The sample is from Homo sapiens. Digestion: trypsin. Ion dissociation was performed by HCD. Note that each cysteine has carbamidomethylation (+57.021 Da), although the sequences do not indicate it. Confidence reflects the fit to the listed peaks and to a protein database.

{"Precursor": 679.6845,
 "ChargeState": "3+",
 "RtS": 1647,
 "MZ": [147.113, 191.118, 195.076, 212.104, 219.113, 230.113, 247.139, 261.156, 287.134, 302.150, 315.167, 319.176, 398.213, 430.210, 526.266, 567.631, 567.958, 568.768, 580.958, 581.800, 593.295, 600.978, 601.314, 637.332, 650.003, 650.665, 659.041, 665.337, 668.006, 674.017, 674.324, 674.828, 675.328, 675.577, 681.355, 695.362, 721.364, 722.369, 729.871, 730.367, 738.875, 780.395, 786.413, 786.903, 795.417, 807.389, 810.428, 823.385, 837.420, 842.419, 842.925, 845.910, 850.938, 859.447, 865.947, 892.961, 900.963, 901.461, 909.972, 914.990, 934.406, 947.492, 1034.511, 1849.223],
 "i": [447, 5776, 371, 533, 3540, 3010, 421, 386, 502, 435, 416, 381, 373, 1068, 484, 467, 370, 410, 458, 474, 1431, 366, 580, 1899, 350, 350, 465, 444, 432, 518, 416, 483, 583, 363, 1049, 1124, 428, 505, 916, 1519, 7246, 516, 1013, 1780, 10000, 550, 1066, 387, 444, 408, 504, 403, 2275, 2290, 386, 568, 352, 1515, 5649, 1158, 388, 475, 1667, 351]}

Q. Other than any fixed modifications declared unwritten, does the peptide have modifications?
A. The answer is no.

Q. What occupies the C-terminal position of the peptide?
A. That is lysine (K).

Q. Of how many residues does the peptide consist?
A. It has 17 residues.

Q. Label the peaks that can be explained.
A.
y1	147.113
a2	191.118
TQ-H2O internal	212.104
b2	219.113
TQ internal	230.113
y2	261.156
b3-H2O	302.150
LSN internal	315.167
y3	398.213
b4-H2O	430.210
y4	526.266
y9++	581.800
precursor-NH3+++	674.017
y11++	695.362
y12-H2O++	729.871
y12-NH3++	730.367
y12++	738.875
y13-H2O++	786.413
y13-NH3++	786.903
y13++	795.417
y6	810.428
y14-NH3++	850.938
y14++	859.447
y15-H2O++	900.963
y15-NH3++	901.461
y15++	909.972
y7	947.492
y8	1034.511

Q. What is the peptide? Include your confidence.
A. AFTQLSNLQSHQRQHNK
How sure: confident, 99%
Not ruled out: nothing close